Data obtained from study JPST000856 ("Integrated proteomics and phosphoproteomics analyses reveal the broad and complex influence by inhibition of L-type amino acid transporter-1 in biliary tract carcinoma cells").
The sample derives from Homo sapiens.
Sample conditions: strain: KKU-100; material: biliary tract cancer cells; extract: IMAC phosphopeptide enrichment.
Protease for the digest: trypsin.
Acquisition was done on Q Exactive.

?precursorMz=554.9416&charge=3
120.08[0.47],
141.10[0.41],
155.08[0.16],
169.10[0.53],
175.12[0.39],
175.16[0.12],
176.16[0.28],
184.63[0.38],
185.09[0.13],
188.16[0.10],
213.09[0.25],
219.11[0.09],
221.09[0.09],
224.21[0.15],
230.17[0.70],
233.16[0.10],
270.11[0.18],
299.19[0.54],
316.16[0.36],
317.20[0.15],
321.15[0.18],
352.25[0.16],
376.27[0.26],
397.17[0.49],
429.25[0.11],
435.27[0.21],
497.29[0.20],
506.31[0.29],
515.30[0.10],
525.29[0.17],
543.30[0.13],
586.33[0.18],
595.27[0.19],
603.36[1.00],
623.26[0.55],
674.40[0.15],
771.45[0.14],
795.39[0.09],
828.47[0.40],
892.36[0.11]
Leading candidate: (tmt)-S(ph)PEPDGPAPAFLR
How sure: very strong
Not ruled out: -
Monoisotopic mass: 1661.8017 Da | Matched intensity: 72% | Bond coverage: 9 of 12 | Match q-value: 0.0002 | Protein match: Centrosomal protein of 170 kDa protein B (CEP170B, Q9Y4F5) | Neutral mass: 1661.803 Da
Annotation: 120.08 Imm-F, 141.10 internal-PA-CO, 155.08 internal-GP, 169.10 internal-PA, 175.12 y1, 185.09 internal-PD-CO, 213.09 internal-PD, 219.11 internal-AF, 230.17 tag ion, 270.11 internal-PDG, 316.16 internal-PAF, 397.17 b1, 429.25 internal-PAFL, 435.27 y3, 506.31 y4, 525.29 b3-H3PO4, 586.33 y5-NH3, 595.27 a3, 603.36 y5, 623.26 b3, 674.40 y6, 771.45 y7, 828.47 y8, 892.36 b6